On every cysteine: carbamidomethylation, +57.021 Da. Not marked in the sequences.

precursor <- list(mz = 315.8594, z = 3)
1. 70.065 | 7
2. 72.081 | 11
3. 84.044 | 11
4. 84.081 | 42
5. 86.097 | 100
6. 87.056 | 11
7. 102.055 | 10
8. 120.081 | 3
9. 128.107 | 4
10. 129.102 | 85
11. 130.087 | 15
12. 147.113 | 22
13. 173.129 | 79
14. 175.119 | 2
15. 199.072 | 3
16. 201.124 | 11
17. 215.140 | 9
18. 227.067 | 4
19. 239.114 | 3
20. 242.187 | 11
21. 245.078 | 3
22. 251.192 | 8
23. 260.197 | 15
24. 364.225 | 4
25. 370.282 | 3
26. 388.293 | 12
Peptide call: SLEDLKLK (99%)
Modified residues: none; Elemental formula: C42H76N10O14; Calculated mass: 944.5542 Da; Precursor mass error: +2.2 ppm; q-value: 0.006; Measured neutral mass: 944.556 Da; Order not fixed by the main ion series: S1-L2, E3-D4
Marked peaks: 147.113 [y1 +K], 260.197 [y2 +L], 388.293 [y3 +K], 251.192 [y4^2+ +L], 201.124 [b2 +SL], 129.102 [y1-H2O], 130.087 [y1-NH3], 242.187 [y2-H2O], 370.282 [y3-H2O], 364.225 [y6-H2O^2+], 173.129 [a2], 227.067 [int. ED-H2O], 245.078 [int. ED], 84.044 [imm(E-H2O)], 84.081 [imm(K-NH3)], 86.097 [imm(L/I)], 102.055 [imm(E)]

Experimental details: The digest was prepared with trypsin. Instrument of acquisition: Q Exactive.